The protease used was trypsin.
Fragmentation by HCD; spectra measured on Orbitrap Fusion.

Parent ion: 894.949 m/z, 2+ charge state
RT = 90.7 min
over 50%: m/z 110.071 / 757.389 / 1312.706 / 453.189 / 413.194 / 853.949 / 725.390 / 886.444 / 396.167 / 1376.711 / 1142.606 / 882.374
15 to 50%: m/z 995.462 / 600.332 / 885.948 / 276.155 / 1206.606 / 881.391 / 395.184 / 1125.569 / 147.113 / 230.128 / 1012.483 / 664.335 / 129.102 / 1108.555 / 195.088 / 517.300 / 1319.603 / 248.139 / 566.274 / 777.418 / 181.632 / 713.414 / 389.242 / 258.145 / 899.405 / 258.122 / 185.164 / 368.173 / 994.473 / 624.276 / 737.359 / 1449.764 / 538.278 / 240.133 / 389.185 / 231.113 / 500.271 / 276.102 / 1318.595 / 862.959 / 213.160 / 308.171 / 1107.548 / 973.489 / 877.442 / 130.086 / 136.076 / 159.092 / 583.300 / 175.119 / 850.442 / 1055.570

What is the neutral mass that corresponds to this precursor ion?
It is 1787.883 Da, since (m/z − 1.00728) × 2 gives that value.

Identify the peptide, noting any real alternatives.
QFHGLSNDILM(+15.99)QLEK 99%

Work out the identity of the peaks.
y1 at 147.113; y2 at 276.155; y3 at 389.242; y4 at 517.300; y5 at 664.335; y6 at 777.418; y10 at 1206.606; y12 at 1376.711; b3 at 413.194; b5 at 583.300; b8 at 899.405; b9 at 1012.483; b10 at 1125.569; b13++ at 757.389; y1-H2O at 129.102; y1-NH3 at 130.086; y2-H2O at 258.145; y4-NH3 at 500.271; y5-CH4SO at 600.332; y9-CH4SO at 1055.570; y10-CH4SO at 1142.606; y12-CH4SO at 1312.706; y13-CH4SO at 1449.764; b2-H2O at 258.122; b3-H2O at 395.184; b3-NH3 at 396.167; b4-NH3 at 453.189; b5-NH3 at 566.274; b8-H2O at 881.391; b8-NH3 at 882.374; b9-H2O at 994.473; b9-NH3 at 995.462; b10-H2O at 1107.548; b10-NH3 at 1108.555; a2 at 248.139; precursor-CH4SO++ at 862.959; precursor-H2O++ at 885.948; precursor-NH3++ at 886.444; int. HG at 195.088; int. M(+15.99)Q at 276.102; int. HGL at 308.171; int. LM(+15.99)Q at 389.185; imm(H) at 110.071

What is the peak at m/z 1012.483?
m/z 1012.483, ion b9, the first 9 residues (QFHGLSNDI), charge 1+.